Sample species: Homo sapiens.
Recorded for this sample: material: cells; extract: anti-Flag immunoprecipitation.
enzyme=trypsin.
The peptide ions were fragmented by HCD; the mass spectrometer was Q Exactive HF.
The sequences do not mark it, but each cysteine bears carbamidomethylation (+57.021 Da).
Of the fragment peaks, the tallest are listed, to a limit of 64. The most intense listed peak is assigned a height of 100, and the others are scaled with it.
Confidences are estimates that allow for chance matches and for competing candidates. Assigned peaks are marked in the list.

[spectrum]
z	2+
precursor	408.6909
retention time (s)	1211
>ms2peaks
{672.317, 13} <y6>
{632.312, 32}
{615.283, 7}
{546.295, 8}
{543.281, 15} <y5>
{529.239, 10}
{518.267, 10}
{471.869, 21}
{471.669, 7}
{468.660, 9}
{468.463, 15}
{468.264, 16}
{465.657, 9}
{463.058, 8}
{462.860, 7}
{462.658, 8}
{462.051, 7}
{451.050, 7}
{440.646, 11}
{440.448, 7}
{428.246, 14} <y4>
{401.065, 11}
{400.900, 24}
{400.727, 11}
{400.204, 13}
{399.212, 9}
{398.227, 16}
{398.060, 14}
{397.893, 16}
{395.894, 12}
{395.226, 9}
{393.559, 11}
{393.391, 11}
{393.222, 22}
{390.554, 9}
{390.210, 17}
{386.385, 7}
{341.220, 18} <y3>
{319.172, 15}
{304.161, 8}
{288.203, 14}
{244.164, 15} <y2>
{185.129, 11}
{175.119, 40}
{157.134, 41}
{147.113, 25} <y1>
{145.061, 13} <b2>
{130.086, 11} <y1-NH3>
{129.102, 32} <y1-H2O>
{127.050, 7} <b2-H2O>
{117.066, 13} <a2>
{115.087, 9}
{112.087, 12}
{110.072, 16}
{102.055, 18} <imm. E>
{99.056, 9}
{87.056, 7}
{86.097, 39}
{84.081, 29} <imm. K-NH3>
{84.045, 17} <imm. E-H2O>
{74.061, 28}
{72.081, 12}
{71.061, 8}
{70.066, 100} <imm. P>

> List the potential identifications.
* GSEDSPPK - 99%

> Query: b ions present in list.
b2.

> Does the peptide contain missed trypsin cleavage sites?
Zero.

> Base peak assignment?
Peak at m/z 70.066, assigned imm. P: the immonium ion of proline.